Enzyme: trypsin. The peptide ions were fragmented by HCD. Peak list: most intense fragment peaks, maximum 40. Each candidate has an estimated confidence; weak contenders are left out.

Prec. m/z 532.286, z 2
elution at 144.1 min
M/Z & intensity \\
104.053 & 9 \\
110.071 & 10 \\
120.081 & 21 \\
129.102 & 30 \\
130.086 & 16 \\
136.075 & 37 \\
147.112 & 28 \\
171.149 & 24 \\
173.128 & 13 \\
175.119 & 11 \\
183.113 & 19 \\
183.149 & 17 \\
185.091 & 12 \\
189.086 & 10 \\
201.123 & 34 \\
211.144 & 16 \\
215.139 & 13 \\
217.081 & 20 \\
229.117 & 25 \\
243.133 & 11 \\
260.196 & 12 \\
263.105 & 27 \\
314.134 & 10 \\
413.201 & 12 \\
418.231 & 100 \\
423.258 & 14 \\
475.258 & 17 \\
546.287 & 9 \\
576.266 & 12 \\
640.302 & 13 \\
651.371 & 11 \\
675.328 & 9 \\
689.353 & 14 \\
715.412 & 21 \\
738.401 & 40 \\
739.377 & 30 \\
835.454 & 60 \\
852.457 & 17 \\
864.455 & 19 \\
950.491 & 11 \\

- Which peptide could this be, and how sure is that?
  LDPSEVYLK (0.99)

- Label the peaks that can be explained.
  147.11  y1 +K
260.20  y2 +L
423.26  y3 +Y
651.37  y5 +EV
738.40  y6 +S
835.45  y7 +P
418.23  y7^2+
229.12  b2 +LD
413.20  b4 +PS
129.10  y1-H2O
130.09  y1-NH3
201.12  a2
185.09  internal PS
189.09  internal SE-CO
217.08  internal SE
314.13  internal PSE
576.27  internal PSEVY
689.35  internal PSEVYL
136.08  Y immonium

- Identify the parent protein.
  Membrane-associated guanylate kinase, WW and PDZ domain-containing protein 3 (MAGI3, Q5TCQ9), residues 702 to 710.

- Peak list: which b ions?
  b2 and b4.